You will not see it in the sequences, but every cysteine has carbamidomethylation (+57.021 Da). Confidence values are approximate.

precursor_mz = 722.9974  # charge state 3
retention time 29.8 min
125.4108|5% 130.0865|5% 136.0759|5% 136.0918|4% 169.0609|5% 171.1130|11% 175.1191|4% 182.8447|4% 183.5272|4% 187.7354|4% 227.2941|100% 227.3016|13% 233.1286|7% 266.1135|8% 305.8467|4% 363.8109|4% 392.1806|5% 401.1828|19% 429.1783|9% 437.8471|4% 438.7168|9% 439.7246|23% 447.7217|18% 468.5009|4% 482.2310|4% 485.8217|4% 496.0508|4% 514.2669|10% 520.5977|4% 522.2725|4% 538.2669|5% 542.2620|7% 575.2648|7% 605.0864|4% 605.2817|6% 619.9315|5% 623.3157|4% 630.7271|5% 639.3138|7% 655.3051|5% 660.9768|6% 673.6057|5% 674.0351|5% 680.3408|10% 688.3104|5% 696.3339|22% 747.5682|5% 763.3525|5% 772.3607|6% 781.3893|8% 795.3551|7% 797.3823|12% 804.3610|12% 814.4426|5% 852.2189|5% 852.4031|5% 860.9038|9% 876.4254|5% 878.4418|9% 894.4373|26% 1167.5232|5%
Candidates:
1) EGPYIGHVM(ox)EGSPTGTTVM(diox)R - 35%
Neutral mass: 2165.970 Da
Labelled peaks: 136.08 -> immonium Y, 169.06 -> b2-H2O, 175.12 -> y1, 266.11 -> b3-H2O, 429.18 -> b4-H2O, 438.72 -> y8-H2O(2+), 447.72 -> y8(2+), 482.23 -> y9-H2O(2+), 538.27 -> y4, 542.26 -> b5-H2O, 575.26 -> y11-H2O(2+), 639.31 -> y5, 660.98 -> y18(3+), 696.33 -> y6, 772.36 -> y15-CH4SO(2+), 795.36 -> y15-H2O(2+), 797.38 -> y7, 804.36 -> y15(2+), 860.90 -> y16(2+), 876.43 -> y8-H2O, 894.44 -> y8, 1167.52 -> y11

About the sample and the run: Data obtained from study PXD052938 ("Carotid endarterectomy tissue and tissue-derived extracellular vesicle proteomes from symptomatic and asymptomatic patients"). The sample analysed here came from Homo sapiens. Proteolytic enzyme: trypsin. The spectra come from Orbitrap Exploris 480, and fragmentation was by HCD.